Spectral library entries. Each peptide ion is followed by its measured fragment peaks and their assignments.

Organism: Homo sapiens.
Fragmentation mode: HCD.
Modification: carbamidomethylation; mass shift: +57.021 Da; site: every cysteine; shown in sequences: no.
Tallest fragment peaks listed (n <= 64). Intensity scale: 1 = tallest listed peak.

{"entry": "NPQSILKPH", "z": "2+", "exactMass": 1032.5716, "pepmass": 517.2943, "m_z": [110.072,115.087,120.081,129.102,156.077,184.108,195.077,198.123,201.123,212.103,226.119,235.119,239.094,242.186,253.130,264.097,281.123,295.141,305.124,306.107,311.172,313.151,314.207,322.151,323.134,329.183,340.162,381.226,392.156,393.735,402.740,403.234,408.223,409.182,410.165,411.744,426.234,427.192,442.753,451.268,460.272,465.263,470.257,479.262,491.266,491.759,494.309,495.319,499.775,505.241,508.290,508.783,522.269,523.256,540.280,607.393,634.652,636.339,653.364,667.412,694.426,804.475,805.458,822.482], "relInt": [0.12,0.04,0.02,0.20,0.34,0.11,0.13,0.05,0.05,0.11,0.27,0.30,0.02,0.11,1.00,0.05,0.05,0.02,0.11,0.09,0.02,0.06,0.06,0.11,0.20,0.05,0.24,0.24,0.04,0.02,0.23,0.27,0.05,0.08,0.08,0.09,0.04,0.10,0.10,0.09,0.84,0.02,0.09,0.12,0.07,0.06,0.33,0.08,0.18,0.05,0.12,0.32,0.19,0.06,0.04,0.20,0.04,0.04,0.06,0.02,0.64,0.04,0.12,0.11], "ion": ["H immonium","","","","y1","a2","b2-NH3","internal PQ-CO","internal SI","b2","internal PQ","y2-H2O","","internal LK","y2","","","internal PQS-H2O","","","internal QSI-H2O","internal PQS","internal SIL","b3-H2O","b3-NH3","internal QSI","b3","y3","","","y7-H2O++","y7-NH3++","","b4-H2O","b4-NH3","y7++","internal PQSI","b4","","y8-H2O++","y8++","","","","","","y4","","","","parent-H2O++","parent-NH3++","b5-H2O","b5-NH3","b5","y5","","b6-NH3","b6","internal PQSILK","y6","y7-H2O","y7-NH3","y7"]}
Conf.: 0.99

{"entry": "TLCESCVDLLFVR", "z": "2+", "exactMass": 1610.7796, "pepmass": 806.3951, "m_z": [120.081,133.043,143.118,167.081,171.076,175.118,184.108,187.144,199.054,199.071,215.138,232.111,235.107,243.078,248.070,262.085,263.101,273.052,274.121,274.187,284.159,290.080,329.193,359.100,362.168,375.169,377.110,389.144,403.163,404.227,413.200,421.254,431.157,504.211,512.180,519.131,534.339,537.142,554.301,591.245,647.422,681.320,681.819,690.325,690.827,699.332,717.369,751.243,762.448,861.517,864.320,877.957,928.001,1021.549,1021.752,1023.546,1090.567,1091.565,1108.579,1219.624,1228.618,1237.621,1380.651,1397.655], "relInt": [0.06,0.49,0.03,0.05,0.02,0.22,0.02,0.89,0.03,0.11,0.26,0.05,0.10,0.02,0.02,0.22,0.06,0.03,0.03,0.17,0.04,0.43,0.04,0.07,0.02,0.12,0.18,0.02,0.03,0.03,0.07,0.46,0.02,0.03,0.02,0.05,0.25,0.02,0.09,0.02,0.38,0.02,0.02,0.11,0.13,0.12,0.02,0.03,0.52,0.33,0.02,0.05,0.05,0.39,0.02,0.06,0.03,0.09,1.00,0.08,0.05,0.51,0.02,0.51], "ion": ["F immonium","C(cam) immonium","","","","y1","","a2","","","b2","","","","internal SC","internal CE-CO","","","internal LC","y2","","internal CE","","internal CES-H2O","","b3","internal CES","","internal LCE","y3-NH3","","y3","","b4","","","y4","internal CESC","","b5","y5","","","y11-H2O++","y11-H2O++ iso1","y11++","","","y6","y7","","","","y8","","","y9-H2O","","y9","","","y10","","y11"]}
Conf.: 0.99

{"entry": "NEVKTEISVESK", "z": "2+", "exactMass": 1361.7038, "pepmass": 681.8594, "m_z": [129.102,147.113,149.045,152.862,157.134,160.329,160.816,167.055,182.614,183.481,204.042,216.098,216.134,218.390,221.084,225.042,226.082,228.170,232.061,234.144,239.094,244.092,298.828,299.062,337.017,343.162,343.247,345.174,363.188,472.278,510.778,549.287,560.316,615.835,662.373,663.275,664.342,672.853,673.345,674.135,674.340,689.301,791.416,874.448,892.459,1020.554,1119.613,1129.559], "relInt": [0.38,0.06,0.05,0.03,0.04,0.03,0.03,0.11,0.05,0.04,0.04,0.23,0.05,0.04,0.09,0.22,0.12,0.12,0.12,0.71,0.30,1.00,0.06,0.20,0.05,0.57,0.06,0.11,0.10,0.08,0.12,0.26,0.29,0.12,0.11,0.07,0.06,0.07,0.42,0.06,0.07,0.06,0.11,0.08,0.76,0.84,0.27,0.12], "ion": ["y1-H2O","y1","","","","","","","","","","a2","y2-H2O","","","","b2-H2O","internal VK","","y2","","b2","","","","b3","","y3-H2O","y3","internal KTEI","y9++","y5","y10++","y11-H2O++","y6","","","parent-H2O++","parent-NH3++","","","","y7","y8-H2O","y8","y9","y10","b10"]}
Conf.: 0.99